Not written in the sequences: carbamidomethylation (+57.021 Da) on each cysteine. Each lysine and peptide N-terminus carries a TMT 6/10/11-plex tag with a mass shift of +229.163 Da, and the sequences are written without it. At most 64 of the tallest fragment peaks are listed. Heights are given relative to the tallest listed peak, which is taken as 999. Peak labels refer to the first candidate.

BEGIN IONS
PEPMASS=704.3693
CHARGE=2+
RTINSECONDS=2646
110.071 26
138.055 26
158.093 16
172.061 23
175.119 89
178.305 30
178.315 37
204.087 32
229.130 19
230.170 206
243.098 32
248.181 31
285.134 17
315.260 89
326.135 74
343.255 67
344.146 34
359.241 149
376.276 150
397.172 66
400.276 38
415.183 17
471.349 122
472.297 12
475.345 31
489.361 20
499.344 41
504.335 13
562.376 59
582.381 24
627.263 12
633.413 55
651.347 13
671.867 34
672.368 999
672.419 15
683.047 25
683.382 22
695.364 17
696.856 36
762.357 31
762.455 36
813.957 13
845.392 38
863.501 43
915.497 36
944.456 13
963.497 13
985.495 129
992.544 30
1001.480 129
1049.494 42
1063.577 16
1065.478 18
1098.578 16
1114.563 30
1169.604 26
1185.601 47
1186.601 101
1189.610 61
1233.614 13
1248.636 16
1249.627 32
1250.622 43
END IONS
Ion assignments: y1+ +R 175.119 | y3+ +IA 359.241 | y7+ 762.357 | y10+ +GVM(ox) 1065.478 | b1+ +I 343.255 | b2+ +G 400.276 | b3+ +V 499.344 | b8+ 1049.494 | b10+ +IA 1233.614 | y1-NH3+ 158.093 | y2-NH3+ 229.130 | y8-CH4SO+ 845.392 | y10-CH4SO+ 1001.480 | b4-CH4SO+ 582.381 | b8-CH4SO+ 985.495 | b9-CH4SO+ 1098.578 | a1+ 315.260 | a3+ 471.349 | p-CH4SO++ 672.368 | p-H2O++ 695.364 | whole tag 230.170
Candidates, best first:
1. IGVM(ox)GCADIAR (confident)
Mods: oxidation on M4
Elemental formula: C55[13C]4H103N16[15N]O18S2
Precursor error: +2.0 ppm
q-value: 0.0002
Precursor neutral mass: 1406.724 Da

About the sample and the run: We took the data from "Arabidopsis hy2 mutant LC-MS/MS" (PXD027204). Sample species: Arabidopsis thaliana. Seedlings lysed in urea/SDS buffer, FASP digestion, TMT6 labelling, offline pre-fractionation on Ultimate 3000, nano-LC-MS/MS on Orbitrap Fusion Lumos with EASY-nLC; Proteome Discoverer 2.1 and Scaffold Q+. Experimental condition: strain: Col-4; material: seedlings; genotype: wild type; medium: half-strength Murashige and Skoog, 1% sucrose, agar; fraction: 5. The digestion used trypsin. Instrument: Orbitrap Fusion Lumos; fragmentation: HCD.